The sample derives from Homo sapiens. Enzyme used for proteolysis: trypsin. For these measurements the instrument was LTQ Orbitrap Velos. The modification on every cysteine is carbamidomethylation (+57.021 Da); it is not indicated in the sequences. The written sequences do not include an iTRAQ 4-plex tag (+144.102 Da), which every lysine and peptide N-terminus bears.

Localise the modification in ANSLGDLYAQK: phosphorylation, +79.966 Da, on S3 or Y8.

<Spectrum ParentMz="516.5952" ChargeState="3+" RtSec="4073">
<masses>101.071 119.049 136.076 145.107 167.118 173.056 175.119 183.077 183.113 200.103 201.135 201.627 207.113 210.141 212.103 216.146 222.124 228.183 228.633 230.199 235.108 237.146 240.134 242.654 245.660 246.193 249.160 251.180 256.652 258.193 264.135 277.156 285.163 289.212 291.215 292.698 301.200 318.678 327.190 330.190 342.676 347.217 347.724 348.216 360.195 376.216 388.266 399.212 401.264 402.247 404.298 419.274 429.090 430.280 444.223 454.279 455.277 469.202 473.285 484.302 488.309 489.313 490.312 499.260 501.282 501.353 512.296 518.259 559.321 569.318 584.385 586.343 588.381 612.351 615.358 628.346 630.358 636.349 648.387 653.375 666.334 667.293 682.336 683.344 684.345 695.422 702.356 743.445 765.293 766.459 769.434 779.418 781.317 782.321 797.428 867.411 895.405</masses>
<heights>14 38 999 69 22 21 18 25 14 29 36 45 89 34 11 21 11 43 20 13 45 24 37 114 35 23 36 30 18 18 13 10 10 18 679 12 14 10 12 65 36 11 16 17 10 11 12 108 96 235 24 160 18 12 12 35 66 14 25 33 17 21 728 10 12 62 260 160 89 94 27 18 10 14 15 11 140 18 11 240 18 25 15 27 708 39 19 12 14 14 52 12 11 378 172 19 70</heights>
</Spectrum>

The site is S3, and the peptide is written ANS(+79.97)LGDLYAQK. S3 fits y_4 at 653.375, b_6 at 782.321 and b_7 at 895.405; the alternative, Y8, fails to.

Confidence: near certain
Peak identities: [(291.215, "y_1"), (419.274, "y_2"), (210.141, "y_2^2"), (490.312, "y_3"), (245.660, "y_3^2"), (653.375, "y_4"), (327.190, "y_4^2"), (766.459, "y_5"), (216.146, "b_1"), (330.190, "b_2"), (667.293, "b_5"), (782.321, "b_6"), (895.405, "b_7"), (401.264, "y_2-18"), (402.247, "y_2-17"), (201.627, "y_2-17^2"), (473.285, "y_3-17"), (237.146, "y_3-17^2"), (636.349, "y_4-17"), (318.678, "y_4-17^2"), (399.212, "b_3-98"), (512.296, "b_4-98"), (569.318, "b_5-98"), (684.345, "b_6-98"), (765.293, "b_6-17"), (797.428, "b_7-98"), (867.411, "a_7"), (173.056, "internal-GD"), (200.103, "internal-AQ"), (207.113, "internal-YA-28"), (235.108, "internal-YA"), (249.160, "internal-LY-28"), (277.156, "internal-LY"), (101.071, "immonium Q"), (136.076, "immonium Y")]